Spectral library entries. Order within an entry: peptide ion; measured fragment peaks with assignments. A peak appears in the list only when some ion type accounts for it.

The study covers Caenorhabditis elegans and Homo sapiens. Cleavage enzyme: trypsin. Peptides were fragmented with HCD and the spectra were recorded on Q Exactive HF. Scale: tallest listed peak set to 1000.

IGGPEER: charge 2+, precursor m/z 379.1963
<70.066, 191> = immonium P; <84.045, 224> = immonium E-H2O;
<86.097, 1000> = immonium L/I; <102.055, 102> = immonium E;
<127.087, 32> = internal GP-CO; <143.118, 46> = a2;
<155.081, 50> = internal GP; <158.092, 23> = y1-NH3;
<171.113, 135> = b2; <175.119, 152> = y1;
<200.139, 23> = a3; <228.135, 23> = b3;
<265.633, 95> = y4++; <285.136, 23> = y5-H2O++;
<294.143, 27> = y5++; <304.161, 84> = y2;
<433.204, 50> = y3; <530.258, 39> = y4;
<587.279, 105> = y5; <644.301, 432> = y6
Probability correct: 99%

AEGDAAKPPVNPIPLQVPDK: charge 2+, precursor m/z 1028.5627
<147.113, 180> = y1; <173.093, 94> = a2;
<183.150, 88> = internal PI-CO; <200.139, 183> = internal AK;
<201.087, 113> = b2; <211.145, 62> = internal PI;
<213.088, 109> = internal PD; <244.093, 147> = internal GDA;
<258.109, 60> = b3; <262.141, 124> = y2;
<284.089, 60> = internal EGD-H2O; <302.099, 84> = internal EGD;
<315.129, 126> = internal GDAA; <339.203, 357> = internal PLQ;
<341.183, 65> = y3-H2O; <355.124, 198> = b4-H2O;
<359.193, 848> = y3; <373.133, 186> = b4;
<426.160, 206> = b5-H2O; <438.272, 230> = internal PLQV;
<444.171, 298> = b5; <458.262, 175> = y4;
<487.219, 101> = a6; <497.203, 76> = b6-H2O;
<515.211, 341> = b6; <618.362, 362> = internal PPVNPI;
<643.308, 112> = b7; <707.411, 221> = y13++;
<740.352, 63> = b8; <771.466, 82> = y14++;
<796.459, 483> = y7; <1006.584, 125> = y9;
<1050.521, 100> = b11; <1120.640, 73> = y10;
<1260.657, 233> = b13; <1316.760, 111> = y12;
<1413.810, 1000> = y13; <1598.858, 77> = b16;
<1697.907, 121> = b17
Probability correct: 99%

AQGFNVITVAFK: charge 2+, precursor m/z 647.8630
<101.071, 165> = immonium Q; <120.081, 1000> = immonium F;
<129.102, 377> = y1-H2O; <130.086, 231> = y1-NH3;
<147.113, 464> = y1; <183.077, 272> = b2-NH3;
<200.103, 327> = b2; <257.125, 210> = b3;
<294.181, 124> = y2; <319.140, 90> = internal GFN;
<365.219, 148> = y3; <418.209, 102> = internal GFNV;
<565.339, 150> = y5; <678.424, 160> = y6;
<891.532, 79> = y8; <1095.617, 137> = y10
Probability correct: 99%

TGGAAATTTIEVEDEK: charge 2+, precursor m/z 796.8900
<129.066, 95> = internal GA; <129.102, 338> = y1-H2O;
<130.087, 158> = y1-NH3; <143.081, 106> = internal AA;
<147.113, 332> = y1; <159.077, 210> = b2;
<173.092, 197> = internal AT; <197.129, 85> = internal TI-H2O;
<215.139, 89> = internal TI; <216.098, 1000> = b3;
<257.125, 126> = internal GGAA; <258.144, 98> = y2-H2O;
<259.141, 313> = a4; <269.124, 203> = b4-H2O;
<276.156, 190> = y2; <287.135, 524> = b4;
<340.162, 454> = b5-H2O; <358.172, 315> = b5;
<391.183, 134> = y3; <401.216, 89> = a6;
<411.200, 310> = b6-H2O; <429.212, 123> = b6;
<520.228, 272> = y4; <619.294, 320> = y5;
<748.335, 357> = y6; <962.473, 279> = y8;
<1063.510, 374> = y9; <1164.562, 682> = y10;
<1235.613, 443> = y11; <1306.626, 312> = y12
Probability correct: 99%